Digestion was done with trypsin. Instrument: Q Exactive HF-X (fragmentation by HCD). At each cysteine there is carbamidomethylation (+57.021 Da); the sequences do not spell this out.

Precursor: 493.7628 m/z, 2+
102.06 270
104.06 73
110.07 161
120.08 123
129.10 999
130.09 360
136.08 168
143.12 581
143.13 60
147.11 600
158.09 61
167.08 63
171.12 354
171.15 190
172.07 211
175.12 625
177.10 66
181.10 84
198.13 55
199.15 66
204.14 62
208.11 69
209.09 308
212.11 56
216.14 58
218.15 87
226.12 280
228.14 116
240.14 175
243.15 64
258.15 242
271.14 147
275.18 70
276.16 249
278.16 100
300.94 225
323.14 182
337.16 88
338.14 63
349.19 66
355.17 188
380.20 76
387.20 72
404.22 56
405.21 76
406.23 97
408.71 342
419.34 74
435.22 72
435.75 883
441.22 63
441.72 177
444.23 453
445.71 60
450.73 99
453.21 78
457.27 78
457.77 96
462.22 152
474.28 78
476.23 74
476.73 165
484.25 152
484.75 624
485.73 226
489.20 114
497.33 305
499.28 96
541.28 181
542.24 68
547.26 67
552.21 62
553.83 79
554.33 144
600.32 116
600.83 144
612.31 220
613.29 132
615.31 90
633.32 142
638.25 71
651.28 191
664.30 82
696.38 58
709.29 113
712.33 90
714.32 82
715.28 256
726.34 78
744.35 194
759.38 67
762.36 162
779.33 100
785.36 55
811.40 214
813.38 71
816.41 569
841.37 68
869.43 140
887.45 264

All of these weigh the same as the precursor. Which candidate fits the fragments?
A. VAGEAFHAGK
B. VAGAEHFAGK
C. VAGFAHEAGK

VAGFAHEAGK, labeled C. b and y ions matched: 12 for A, 12 for B and 15 for C.

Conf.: 0.99
Assigned peaks: 102.06 -> Imm-E, 110.07 -> Imm-H, 120.08 -> Imm-F, 129.10 -> y1-H2O, 130.09 -> y1-NH3, 143.12 -> a2, 147.11 -> y1, 171.12 -> b2, 204.14 -> y2, 228.14 -> b3, 258.15 -> y3-NH3, 271.14 -> y5++, 275.18 -> y3, 380.20 -> y7++, 387.20 -> y4-NH3, 404.22 -> y4, 408.71 -> y8++, 435.22 -> y9-H2O++, 444.23 -> y9++, 541.28 -> y5, 612.31 -> y6, 759.38 -> y7, 816.41 -> y8, 869.43 -> y9-H2O, 887.45 -> y9